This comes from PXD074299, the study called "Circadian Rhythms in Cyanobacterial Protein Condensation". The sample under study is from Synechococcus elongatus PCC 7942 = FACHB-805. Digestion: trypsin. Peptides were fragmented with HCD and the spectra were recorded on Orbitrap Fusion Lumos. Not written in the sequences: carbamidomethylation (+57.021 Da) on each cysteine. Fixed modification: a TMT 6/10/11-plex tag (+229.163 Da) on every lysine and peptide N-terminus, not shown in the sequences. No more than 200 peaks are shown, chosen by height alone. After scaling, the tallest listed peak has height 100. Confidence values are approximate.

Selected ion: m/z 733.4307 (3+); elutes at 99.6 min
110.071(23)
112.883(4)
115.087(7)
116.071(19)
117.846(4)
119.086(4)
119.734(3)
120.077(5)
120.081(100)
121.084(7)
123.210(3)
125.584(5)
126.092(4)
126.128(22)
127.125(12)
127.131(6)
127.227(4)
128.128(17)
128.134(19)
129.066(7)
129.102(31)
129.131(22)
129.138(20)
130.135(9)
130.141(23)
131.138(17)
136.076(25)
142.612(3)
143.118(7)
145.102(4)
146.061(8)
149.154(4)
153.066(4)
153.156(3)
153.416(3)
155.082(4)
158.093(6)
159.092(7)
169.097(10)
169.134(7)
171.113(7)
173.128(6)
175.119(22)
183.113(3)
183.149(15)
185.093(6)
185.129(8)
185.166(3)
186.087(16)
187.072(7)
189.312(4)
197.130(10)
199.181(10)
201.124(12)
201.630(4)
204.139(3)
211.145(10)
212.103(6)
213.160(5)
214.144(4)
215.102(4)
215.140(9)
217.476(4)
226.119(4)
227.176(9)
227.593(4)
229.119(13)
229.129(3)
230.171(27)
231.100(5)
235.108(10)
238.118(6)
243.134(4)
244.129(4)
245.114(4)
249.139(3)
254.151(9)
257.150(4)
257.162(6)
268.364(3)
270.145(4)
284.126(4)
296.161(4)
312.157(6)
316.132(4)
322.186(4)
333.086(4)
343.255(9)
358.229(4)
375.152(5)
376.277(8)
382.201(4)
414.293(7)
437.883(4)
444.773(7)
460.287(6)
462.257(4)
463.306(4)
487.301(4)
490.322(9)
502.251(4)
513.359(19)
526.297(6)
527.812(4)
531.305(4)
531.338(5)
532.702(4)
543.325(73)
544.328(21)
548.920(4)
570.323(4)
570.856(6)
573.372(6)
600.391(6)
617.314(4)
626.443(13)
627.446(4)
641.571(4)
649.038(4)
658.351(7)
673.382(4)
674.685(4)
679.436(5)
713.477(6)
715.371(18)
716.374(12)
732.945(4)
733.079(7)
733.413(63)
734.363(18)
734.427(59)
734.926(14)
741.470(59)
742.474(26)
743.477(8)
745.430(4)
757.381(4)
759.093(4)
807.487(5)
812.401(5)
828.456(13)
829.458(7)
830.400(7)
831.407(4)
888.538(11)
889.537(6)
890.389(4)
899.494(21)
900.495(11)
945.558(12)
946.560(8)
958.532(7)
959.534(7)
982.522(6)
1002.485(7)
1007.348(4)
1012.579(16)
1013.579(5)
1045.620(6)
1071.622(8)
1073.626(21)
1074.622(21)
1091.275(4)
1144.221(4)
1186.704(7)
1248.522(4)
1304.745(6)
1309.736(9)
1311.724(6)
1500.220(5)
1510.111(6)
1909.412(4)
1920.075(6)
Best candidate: IAVLDFGQLIALGDPATVR (confidence 0.99)
Modified residues: only the fixed ones
Intensity explained: 54%
Cleavages seen: 15 of 18
Measured neutral mass: 2197.270 Da
Ion assignments: 120.081 F immonium | 121.084 F immonium isotope | 126.128 reporter ion | 127.125 reporter ion | 127.131 reporter ion | 128.128 reporter ion | 128.134 reporter ion | 129.131 reporter ion | 129.138 reporter ion | 130.135 reporter ion | 130.141 reporter ion | 131.138 reporter ion | 143.118 int(AV-CO) | 158.093 y1-NH3 | 169.097 int(PA) | 171.113 int(AV) | 173.128 int(TV-CO) | 175.119 y1 | 183.113 int(TV-H2O) | 185.129 int(IA) | 185.166 int(VL-CO) | 186.087 int(GQ) | 199.181 int(LI-CO) | 201.124 int(TV) | 213.160 int(VL) | 227.176 int(LI) | 229.119 int(LD) | 230.171 whole tag | 257.162 y2-NH3 | 270.145 int(PAT) | 284.126 int(DPA) | 343.255 b1 | 414.293 b2 | 513.359 b3 | 526.297 y5-NH3 | 543.325 y5 | 544.328 y5 isotope | 626.443 b4 | 627.446 b4 isotope | 658.351 y6 | 713.477 a5 | 715.371 y7 | 716.374 y7 isotope | 741.470 b5 | 742.474 b5 isotope | 743.477 b5 2nd isotope | 828.456 y8 | 829.458 y8 isotope | 888.538 b6 | 889.537 b6 isotope | 899.494 y9 | 900.495 y9 isotope | 945.558 b7 | 946.560 b7 isotope | 1012.579 y10 | 1013.579 y10 isotope | 1045.620 a8 | 1073.626 b8 | 1074.622 b8 isotope | 1186.704 b9